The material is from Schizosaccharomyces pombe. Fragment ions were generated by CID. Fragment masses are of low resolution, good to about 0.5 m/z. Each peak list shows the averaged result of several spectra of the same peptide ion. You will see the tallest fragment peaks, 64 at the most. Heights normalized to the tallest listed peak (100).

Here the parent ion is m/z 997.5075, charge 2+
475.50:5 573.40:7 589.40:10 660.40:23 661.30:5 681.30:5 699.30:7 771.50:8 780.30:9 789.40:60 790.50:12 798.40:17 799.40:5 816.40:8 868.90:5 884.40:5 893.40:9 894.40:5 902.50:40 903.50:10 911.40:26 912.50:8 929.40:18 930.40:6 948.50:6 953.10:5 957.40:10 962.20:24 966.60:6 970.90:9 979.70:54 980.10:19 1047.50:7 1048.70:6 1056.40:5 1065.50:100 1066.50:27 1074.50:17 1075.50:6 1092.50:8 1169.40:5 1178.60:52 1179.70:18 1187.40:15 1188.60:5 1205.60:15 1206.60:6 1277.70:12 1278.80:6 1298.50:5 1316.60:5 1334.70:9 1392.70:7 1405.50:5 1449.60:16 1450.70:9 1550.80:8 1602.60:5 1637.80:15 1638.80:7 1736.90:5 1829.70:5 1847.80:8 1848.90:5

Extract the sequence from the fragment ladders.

With m/z 997.5075 and charge 2+, the precursor has a neutral mass of 1993.000 Da.

y series, read from the C-terminus, beginning at water plus a proton (19.018):
y(n) 589.40: +570.38 = a gap of unknown composition
y(n) 660.40: +71.00 = A
y(n) 789.40: +129.00 = E
y(n) 902.50: +113.10 = L/I
y(n) 1065.50: +163.00 = Y
y(n) 1178.60: +113.10 = L/I
y(n) 1277.70: +99.10 = V
y(n) 1392.70: +115.00 = D
y(n) 1449.60: +56.90 = G
y(n) 1550.80: +101.20 = T
y(n) 1637.80: +87.00 = S
y(n) 1736.90: +99.10 = V
The whole peptide (MH+) lies 257.11 above the last y ion, matching maybe A + W, or E + K/Q, or R + T; order not shown

b series, read from the N-terminus, starting from a proton (1.007):
b(n) 816.40: +815.39 = a gap of unknown composition
b(n) 929.40: +113.00 = L/I
b(n) 1092.50: +163.10 = Y
b(n) 1205.60: +113.10 = L/I
b(n) 1334.70: +129.10 = E
b(n) 1847.80: +513.10 = a gap of unknown composition
The last b ion falls 128.20 short of MH+ minus water, which corresponds to K/Q

Between the cleavages of b 1847.80 and y 589.40, by the precursor mass: 442.18 = a gap of unknown composition

Reading, N- to C-terminus: <257.11>VSTGDVLYLEA<442.18>(K/Q) (unresolved stretches are given as masses). Read L as L or I.

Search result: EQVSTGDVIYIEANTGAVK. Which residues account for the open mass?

EQ accounts for the 257.11 gap (calc. 257.101).
NTGAV accounts for the 442.18 gap (calc. 442.218).
Total: 1993.000 Da calculated, 1993.000 Da from the precursor.

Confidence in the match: confident
Annotated peaks:
y6	589.40
y7	660.40
y8	789.40
y9	902.50
y10	1065.50
y11	1178.60
y12	1277.70
y13	1392.70
y14	1449.60
y15	1550.80
y16	1637.80
y17	1736.90
y17 2+	868.90
b8	816.40
b9	929.40
b10	1092.50
b11	1205.60
b12	1334.70
b18	1847.80
y8-H2O	771.50
y9-H2O	884.40
y10-H2O	1047.50
b7-H2O	699.30
b8-H2O	798.40
b9-H2O	911.40
b10-H2O	1074.50
b12-H2O	1316.60
y7 isotope	661.30
y8 isotope	790.50
y9 isotope	903.50
b9-H2O isotope	912.50
b9 isotope	930.40
y10-H2O isotope	1048.70
y10 isotope	1066.50
y11 isotope	1179.70
b11 isotope	1206.60
y12 isotope	1278.80
y14 isotope	1450.70
y16 isotope	1638.80
b18 isotope	1848.90